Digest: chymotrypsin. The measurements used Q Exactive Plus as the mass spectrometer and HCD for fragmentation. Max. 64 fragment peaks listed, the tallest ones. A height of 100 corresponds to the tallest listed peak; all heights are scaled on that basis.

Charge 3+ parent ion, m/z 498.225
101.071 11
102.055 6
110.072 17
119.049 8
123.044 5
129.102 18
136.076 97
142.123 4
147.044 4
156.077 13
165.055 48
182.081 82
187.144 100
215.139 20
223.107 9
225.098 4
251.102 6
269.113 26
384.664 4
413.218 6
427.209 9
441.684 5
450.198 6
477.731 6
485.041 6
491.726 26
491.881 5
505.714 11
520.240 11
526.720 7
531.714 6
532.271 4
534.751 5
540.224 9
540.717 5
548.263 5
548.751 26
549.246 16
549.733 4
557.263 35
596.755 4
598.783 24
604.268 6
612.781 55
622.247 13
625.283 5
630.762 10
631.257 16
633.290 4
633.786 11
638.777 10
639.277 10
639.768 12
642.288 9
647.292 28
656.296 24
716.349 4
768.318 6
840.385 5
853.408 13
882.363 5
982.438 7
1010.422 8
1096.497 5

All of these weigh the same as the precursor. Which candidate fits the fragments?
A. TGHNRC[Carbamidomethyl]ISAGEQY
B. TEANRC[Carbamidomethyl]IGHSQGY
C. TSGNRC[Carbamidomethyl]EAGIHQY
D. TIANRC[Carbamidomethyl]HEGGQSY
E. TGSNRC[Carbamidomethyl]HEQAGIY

Answer: D (TIANRC[Carbamidomethyl]HEGGQSY). Per candidate, the matched b and y ions number 2 for A, 3 for B, 2 for C, 13 for D and 2 for E.

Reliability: 99%
Assignments: 101.071 [immonium Q]; 102.055 [immonium E]; 110.072 [immonium H]; 136.076 [immonium Y]; 182.081 [y1+]; 187.144 [a2+]; 215.139 [b2+]; 251.102 [y2-H2O+]; 269.113 [y2+]; 427.209 [b7++]; 491.726 [b8++]; 520.240 [b9++]; 548.751 [b10++]; 604.268 [b11-NH3++]; 612.781 [b11++]; 622.247 [y6-H2O+]; 630.762 [y11-H2O++]; 631.257 [y11-NH3++]; 639.768 [y11++]; 647.292 [b12-H2O++]; 656.296 [b12++]; 716.349 [b6+]; 853.408 [b7+]; 1096.497 [b10+]